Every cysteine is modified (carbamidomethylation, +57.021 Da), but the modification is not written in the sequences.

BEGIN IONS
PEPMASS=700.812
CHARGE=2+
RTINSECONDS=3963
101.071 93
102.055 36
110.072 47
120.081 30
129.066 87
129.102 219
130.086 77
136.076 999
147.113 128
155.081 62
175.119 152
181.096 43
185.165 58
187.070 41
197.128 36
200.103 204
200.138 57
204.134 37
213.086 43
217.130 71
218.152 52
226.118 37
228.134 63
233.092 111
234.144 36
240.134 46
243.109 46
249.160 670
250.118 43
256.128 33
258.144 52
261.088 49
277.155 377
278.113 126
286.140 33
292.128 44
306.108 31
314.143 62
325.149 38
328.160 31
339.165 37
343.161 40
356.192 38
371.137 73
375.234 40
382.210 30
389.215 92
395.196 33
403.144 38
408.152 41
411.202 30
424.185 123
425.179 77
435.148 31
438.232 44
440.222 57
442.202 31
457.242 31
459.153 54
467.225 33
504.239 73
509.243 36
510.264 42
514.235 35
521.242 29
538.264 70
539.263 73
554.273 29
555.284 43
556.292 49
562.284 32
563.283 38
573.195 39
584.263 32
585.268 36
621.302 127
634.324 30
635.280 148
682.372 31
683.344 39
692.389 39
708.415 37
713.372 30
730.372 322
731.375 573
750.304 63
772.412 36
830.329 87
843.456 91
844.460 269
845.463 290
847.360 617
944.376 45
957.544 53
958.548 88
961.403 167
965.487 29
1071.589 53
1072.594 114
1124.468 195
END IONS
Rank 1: YLYNPDMDNQK
P(correct): 0.99
PTMs: none
Chemical formula: C61H89N15O21S
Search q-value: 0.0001
Species: Mus musculus
Measured neutral mass: 1399.609 Da
Assigned peaks: 147.11: y1; 389.22: y3; 504.24: y4; 635.28: y5; 750.30: y6; 847.36: y7; 424.19: y7²⁺; 961.40: y8; 1124.47: y9; 277.16: b2; 440.22: b3; 129.10: y1-H2O; 130.09: y1-NH3; 258.14: y2-NH3; 830.33: y7-NH3; 944.38: y8-NH3; 249.16: a2; 213.09: PD internal; 243.11: NQ internal; 250.12: YN-CO internal; 278.11: YN internal; 459.15: PDMD internal; 573.20: PDMDN internal; 101.07: immonium Q; 136.08: immonium Y

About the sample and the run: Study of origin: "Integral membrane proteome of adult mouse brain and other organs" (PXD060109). The biological source of the sample is Mus musculus. The sample: genotype: wild type; material: skeletal muscle; extract: integral membrane fraction (carbonate-extracted); time: adult. The peptides result from digestion with trypsin.